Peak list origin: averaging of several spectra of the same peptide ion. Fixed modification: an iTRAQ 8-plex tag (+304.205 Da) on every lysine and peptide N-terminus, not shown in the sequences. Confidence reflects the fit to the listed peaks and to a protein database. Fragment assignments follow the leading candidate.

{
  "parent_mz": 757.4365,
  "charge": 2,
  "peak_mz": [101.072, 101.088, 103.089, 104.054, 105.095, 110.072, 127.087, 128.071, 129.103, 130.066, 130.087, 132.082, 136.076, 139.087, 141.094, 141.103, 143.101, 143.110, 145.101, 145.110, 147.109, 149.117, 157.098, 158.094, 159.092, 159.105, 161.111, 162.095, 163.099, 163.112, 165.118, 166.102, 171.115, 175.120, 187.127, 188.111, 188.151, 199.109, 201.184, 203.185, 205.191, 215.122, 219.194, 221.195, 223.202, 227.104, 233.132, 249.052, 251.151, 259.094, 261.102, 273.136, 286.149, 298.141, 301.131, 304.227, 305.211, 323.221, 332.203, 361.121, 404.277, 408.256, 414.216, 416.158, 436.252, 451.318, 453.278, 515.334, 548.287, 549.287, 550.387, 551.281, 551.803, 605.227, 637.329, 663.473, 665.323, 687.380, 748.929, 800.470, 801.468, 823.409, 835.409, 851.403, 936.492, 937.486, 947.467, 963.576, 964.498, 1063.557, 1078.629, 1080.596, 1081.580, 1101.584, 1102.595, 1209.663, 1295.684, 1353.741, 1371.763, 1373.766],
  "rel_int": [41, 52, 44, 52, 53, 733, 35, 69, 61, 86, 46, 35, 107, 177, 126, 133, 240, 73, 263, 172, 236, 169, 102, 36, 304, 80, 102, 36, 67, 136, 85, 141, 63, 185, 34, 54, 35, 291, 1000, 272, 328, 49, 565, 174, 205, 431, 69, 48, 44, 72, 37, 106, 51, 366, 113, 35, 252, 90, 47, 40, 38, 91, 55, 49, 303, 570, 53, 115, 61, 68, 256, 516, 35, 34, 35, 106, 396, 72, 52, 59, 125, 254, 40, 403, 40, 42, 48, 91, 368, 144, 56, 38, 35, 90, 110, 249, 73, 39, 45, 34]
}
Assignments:
y1 +K 451.318
y2 +V 550.387
y3 +I 663.473
y6 +DNW 1078.629
b1 +M 436.252
b2 +D 551.281
b3 +N 665.323
b4 +W 851.403
b6 +IV 1063.557
b5-NH3 947.467
a1 408.256
a3 637.329
a4 823.409
prec-NH3^2 748.929
int(NWI) 414.216
int(DNW) 416.158
imm(M) 104.054
imm(W) 159.092
tag ion 305.211
First choice: MDNWIVK, 99%
PTMs: only the fixed ones
Intensity explained: 27%
Protein match: Outer-membrane lipoprotein LolB (lolB, P61320)
Residues: 201-207

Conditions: Species: Escherichia coli. Ion dissociation was performed by HCD.